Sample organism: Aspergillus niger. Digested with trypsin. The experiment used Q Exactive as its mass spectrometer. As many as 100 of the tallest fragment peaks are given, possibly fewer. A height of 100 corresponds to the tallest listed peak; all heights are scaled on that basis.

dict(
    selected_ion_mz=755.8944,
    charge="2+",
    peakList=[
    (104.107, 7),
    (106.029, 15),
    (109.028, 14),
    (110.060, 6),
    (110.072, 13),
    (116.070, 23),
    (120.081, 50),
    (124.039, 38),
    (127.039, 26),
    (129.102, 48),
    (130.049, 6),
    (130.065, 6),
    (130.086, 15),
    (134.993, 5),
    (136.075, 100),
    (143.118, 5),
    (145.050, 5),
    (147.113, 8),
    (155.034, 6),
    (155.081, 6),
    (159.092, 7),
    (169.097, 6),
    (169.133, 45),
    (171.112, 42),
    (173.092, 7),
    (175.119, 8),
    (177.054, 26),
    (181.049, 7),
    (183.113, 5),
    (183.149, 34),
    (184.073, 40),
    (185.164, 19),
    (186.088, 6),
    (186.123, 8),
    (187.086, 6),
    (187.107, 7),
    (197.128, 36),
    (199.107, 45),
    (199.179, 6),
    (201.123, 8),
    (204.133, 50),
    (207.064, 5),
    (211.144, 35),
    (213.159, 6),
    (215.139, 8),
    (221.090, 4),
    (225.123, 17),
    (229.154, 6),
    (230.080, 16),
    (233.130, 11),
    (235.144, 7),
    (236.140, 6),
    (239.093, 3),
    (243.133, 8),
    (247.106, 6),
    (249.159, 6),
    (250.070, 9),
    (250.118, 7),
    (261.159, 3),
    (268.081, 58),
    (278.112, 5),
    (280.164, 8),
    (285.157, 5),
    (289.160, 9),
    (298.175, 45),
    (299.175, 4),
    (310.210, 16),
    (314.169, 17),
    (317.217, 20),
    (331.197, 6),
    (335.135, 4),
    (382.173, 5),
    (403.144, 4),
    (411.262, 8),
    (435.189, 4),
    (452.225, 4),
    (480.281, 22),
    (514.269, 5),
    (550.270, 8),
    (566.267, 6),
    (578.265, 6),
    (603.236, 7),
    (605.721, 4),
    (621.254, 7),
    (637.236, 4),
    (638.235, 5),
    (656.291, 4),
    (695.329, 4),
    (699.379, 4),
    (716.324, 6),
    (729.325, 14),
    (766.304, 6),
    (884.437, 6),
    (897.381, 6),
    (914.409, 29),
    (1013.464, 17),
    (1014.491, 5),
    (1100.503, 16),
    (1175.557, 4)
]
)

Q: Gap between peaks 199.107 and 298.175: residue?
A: gap=99.068; residue=valine (V); residue mass=99.068

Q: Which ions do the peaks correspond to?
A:
* 147.113 = y1+ +K
* 204.133 = y2+ +G
* 317.217 = y3+ +I
* 480.281 = y4+ +Y
* 199.107 = b2+ +TP
* 298.175 = b3+ +V
* 411.262 = b4+ +L
* 129.102 = y1-H2O+
* 130.086 = y1-NH3+
* 186.123 = y2-H2O+
* 187.107 = y2-NH3+
* 280.164 = b3-H2O+
* 171.112 = a2+
* 310.210 = int(PVL)
* 382.173 = int(FAY)
* 403.144 = int(TDGE)
* 120.081 = imm(F)
* 136.075 = imm(Y)

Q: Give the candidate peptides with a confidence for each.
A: TPVLTDGEFAYIGK
Estimated confidence: firm, 99%